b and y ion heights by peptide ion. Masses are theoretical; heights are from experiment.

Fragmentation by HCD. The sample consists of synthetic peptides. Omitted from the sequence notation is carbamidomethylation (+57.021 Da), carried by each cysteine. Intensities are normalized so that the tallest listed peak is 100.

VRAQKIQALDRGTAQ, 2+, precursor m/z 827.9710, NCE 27
147.076  9 y(1); 256.177  22 b(2); 455.272  9 b(4); 532.284  100 y(5); 640.383  43 b(11)++; 668.894  10 b(12)++
696.452  8 b(6); 719.418  8 b(13)++; 754.936  60 b(14)++; 760.395  8 y(7); 831.432  10 y(8); 959.490  8 y(9)
1008.631  7 b(9); 1072.575  12 y(10); 1123.658  78 b(10); 1200.670  8 y(11); 1399.765  26 y(13)

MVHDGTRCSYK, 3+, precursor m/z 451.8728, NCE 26
147.113  10 y(1); 231.116  10 b(2); 368.175  7 b(3); 436.208  17 y(7)++; 483.202  2 b(4); 493.722  33 y(8)++
522.721  5 b(9)++; 562.251  100 y(9)++; 604.253  6 b(10)++; 611.785  21 y(10)++; 871.409  7 y(7); 986.436  9 y(8)

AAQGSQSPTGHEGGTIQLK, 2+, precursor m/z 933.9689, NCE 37
143.081  25 b(2); 147.113  46 y(1); 260.197  56 y(2); 271.140  30 b(3); 328.162  27 b(4); 388.255  30 y(3)
415.194  16 b(5); 501.340  23 y(4); 543.252  9 b(6); 602.387  11 y(5); 619.330  14 y(12)++; 630.284  18 b(7)
659.409  15 y(6); 662.846  10 y(13)++; 716.430  59 y(7); 845.473  49 y(8); 982.532  28 y(9); 1022.465  16 b(11)
1039.553  24 y(10); 1140.601  20 y(11); 1151.508  10 b(12); 1208.529  7 b(13); 1237.654  100 y(12); 1324.686  45 y(13)
1366.598  12 b(15); 1596.798  13 y(16)

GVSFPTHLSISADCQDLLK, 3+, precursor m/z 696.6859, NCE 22
147.113  8 y(1); 157.097  16 b(2); 244.129  4 b(3); 260.197  3 y(2); 481.734  5 y(8)++; 525.250  10 y(9)++
563.798  4 b(11)++; 750.380  3 y(13)++; 776.397  9 y(6); 849.430  56 y(15)++; 891.424  19 y(7); 922.964  26 y(16)++
926.473  4 b(9); 962.461  12 y(8); 966.480  100 y(17)++; 1039.557  4 b(10); 1049.493  18 y(9)

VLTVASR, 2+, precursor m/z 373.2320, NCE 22
175.119  1 y(1); 213.160  23 b(2); 216.632  1 y(4)++; 262.151  1 y(2); 267.156  2 y(5)++; 314.207  4 b(3)
323.698  2 y(6)++; 333.188  13 y(3); 432.257  13 y(4); 533.304  100 y(5); 646.388  11 y(6)

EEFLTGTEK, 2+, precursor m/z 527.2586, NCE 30
147.113  6 y(1); 259.092  17 b(2); 276.155  6 y(2); 324.682  2 y(6)++; 377.203  5 y(3); 398.216  4 y(7)++
406.161  4 b(3); 434.225  36 y(4); 519.245  1 b(4); 535.272  100 y(5); 648.356  46 y(6); 795.425  50 y(7)
924.467  3 y(8)

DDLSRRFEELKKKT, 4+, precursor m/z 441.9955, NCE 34
120.066  69 y(1); 188.631  3 y(3)++; 231.061  22 b(2); 248.160  31 y(2); 252.679  12 y(4)++; 309.221  95 y(5)++
340.502  1 b(8)+++; 344.145  1 b(3); 372.193  11 b(6)++; 373.742  3 y(6)++; 376.255  32 y(3); 383.516  1 b(9)+++
393.568  2 y(9)+++; 431.177  1 b(4); 474.612  3 y(11)+++; 504.350  15 y(4); 506.607  22 b(12)+++; 510.249  35 b(8)++
511.798  1 y(8)++; 512.307  14 y(12)+++; 549.306  56 b(13)+++; 550.649  8 y(13)+++; 574.770  100 b(9)++; 587.278  1 b(5)
589.848  1 y(9)++; 617.434  1 y(5); 631.312  12 b(10)++; 695.360  27 b(11)++; 711.415  1 y(11)++; 759.407  35 b(12)++

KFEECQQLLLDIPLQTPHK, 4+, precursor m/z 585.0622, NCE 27
147.113  3 y(1); 191.116  1 y(3)++; 276.171  2 b(2); 284.172  1 y(2); 347.647  4 b(5)++; 381.224  10 y(3)
387.892  2 y(10)+++; 405.213  10 b(3); 410.737  46 y(7)++; 411.676  12 b(6)++; 425.587  3 y(11)+++; 467.279  14 y(8)++
475.705  24 b(7)++; 482.272  6 y(4); 524.793  10 y(9)++; 532.247  11 b(8)++; 534.256  11 b(4); 581.335  26 y(10)++
588.790  3 b(9)++; 610.331  9 y(5); 637.877  21 y(11)++; 694.286  11 b(5); 694.419  9 y(12)++; 723.415  6 y(6)
820.468  100 y(7); 933.552  7 y(8); 950.404  26 b(7); 1048.579  11 y(9); 1063.488  11 b(8); 1161.663  3 y(10)
1176.572  2 b(9)

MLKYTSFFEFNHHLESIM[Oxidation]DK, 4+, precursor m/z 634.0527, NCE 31
147.113  20 y(1); 245.132  22 b(2); 262.140  16 y(2); 409.175  17 y(3); 426.213  3 y(7)++; 436.223  6 b(7)++
462.887  8 y(11)+++; 494.742  13 y(8)++; 505.901  12 y(12)+++; 522.259  7 y(4); 536.290  7 b(4); 554.924  47 y(13)+++
563.271  25 y(9)++; 603.947  11 y(14)+++; 609.291  30 y(5); 620.293  21 y(10)++; 637.338  9 b(5); 642.307  6 b(15)+++
693.827  80 y(11)++; 720.995  6 y(17)+++; 724.370  36 b(6); 738.334  22 y(6); 758.024  10 b(18)+++; 758.348  100 y(12)++
763.693  34 y(18)+++; 796.366  5 b(19)+++; 801.388  13 y(19)+++; 831.883  84 y(13)++; 841.893  5 b(13)++; 851.418  23 y(7)
871.438  40 b(7); 905.417  22 y(14)++; 948.933  16 y(15)++; 988.477  15 y(8); 999.457  13 y(16)++; 1080.988  8 y(17)++
1125.536  6 y(9)

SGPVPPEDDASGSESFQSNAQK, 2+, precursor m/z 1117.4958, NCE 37
147.113  6 y(1); 242.114  63 b(3); 275.171  7 y(2); 341.182  8 b(4); 346.208  6 y(3); 460.251  13 y(4)
547.283  22 y(5); 675.342  7 y(6); 898.882  7 y(17)++; 909.442  10 y(8); 947.409  100 y(18)++; 1182.539  16 y(11)
1269.571  10 y(12); 1340.608  15 y(13); 1455.635  8 y(14)

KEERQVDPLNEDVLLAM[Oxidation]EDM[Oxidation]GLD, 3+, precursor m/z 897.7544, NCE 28
134.045  3 y(1); 247.129  9 y(2); 258.145  3 b(2); 304.150  6 y(3); 385.711  4 b(6)++; 387.187  10 b(3)
443.225  43 b(7)++; 451.186  11 y(4); 491.751  6 b(8)++; 548.293  29 b(9)++; 566.213  5 y(5); 605.315  18 b(10)++
669.836  22 b(11)++; 695.255  4 y(6); 727.350  69 b(12)++; 770.416  11 b(6); 776.884  85 b(13)++; 833.426  100 b(14)++
842.291  10 y(7); 885.442  72 b(7); 889.968  84 b(15)++; 913.328  14 y(8); 925.486  61 b(16)++; 999.004  21 b(17)++
1026.412  8 y(9); 1063.525  12 b(18)++; 1095.579  8 b(9); 1121.039  28 b(19)++; 1139.496  5 y(10); 1194.557  11 b(20)++
1209.622  5 b(10); 1223.067  38 b(21)++

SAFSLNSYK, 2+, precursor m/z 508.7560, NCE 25
147.113  5 y(1); 159.076  80 b(2); 306.145  17 b(3); 310.176  5 y(2); 312.671  1 y(5)++; 356.187  1 y(6)++
393.177  5 b(4); 397.208  9 y(3); 429.721  80 y(7)++; 465.240  2 y(8)++; 506.261  1 b(5); 511.251  18 y(4)
620.304  1 b(6); 624.335  32 y(5); 707.336  1 b(7); 711.367  90 y(6); 858.436  100 y(7); 870.399  1 b(8)
929.473  3 y(8)